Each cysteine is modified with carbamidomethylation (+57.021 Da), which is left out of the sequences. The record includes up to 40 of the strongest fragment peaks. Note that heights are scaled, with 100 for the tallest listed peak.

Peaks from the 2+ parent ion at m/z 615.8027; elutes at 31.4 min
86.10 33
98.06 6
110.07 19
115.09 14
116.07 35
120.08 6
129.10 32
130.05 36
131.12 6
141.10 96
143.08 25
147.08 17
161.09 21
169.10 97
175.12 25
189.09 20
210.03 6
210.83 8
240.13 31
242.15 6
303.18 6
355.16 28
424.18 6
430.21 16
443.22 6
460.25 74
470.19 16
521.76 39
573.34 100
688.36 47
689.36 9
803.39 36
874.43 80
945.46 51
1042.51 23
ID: STPAADDLPTSR
Chance of being right: 99%
Other contenders: n/a
Theoretical neutral mass: 1229.5888 Da
Backbone bonds with an ion: 8 of 11
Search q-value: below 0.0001
Neutral mass: 1229.591 Da
Marked peaks: 86.10 is imm. L/I | 115.09 is internal AA-CO | 141.10 is internal PA-CO | 143.08 is internal AA | 161.09 is a2 | 169.10 is internal PA | 175.12 is y1 | 189.09 is b2 | 240.13 is internal PAA | 355.16 is internal PAAD | 443.22 is y4-NH3 | 460.25 is y4 | 470.19 is internal PAADD | 521.76 is y10²⁺ | 573.34 is y5 | 688.36 is y6 | 803.39 is y7 | 874.43 is y8 | 945.46 is y9 | 1042.51 is y10

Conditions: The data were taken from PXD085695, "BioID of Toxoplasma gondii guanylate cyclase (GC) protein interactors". Organism: Toxoplasma gondii RH. Conditions of this sample: strain: RH; material: tachyzoites (purified from human foreskin fibroblasts); treatment: biotin 160 µM; time: 18 h; medium: D10 medium on human foreskin fibroblasts; extract: streptavidin pull-down of biotinylated proteins, on-bead trypsin digest. Enzyme: trypsin. Source instrument: Q Exactive.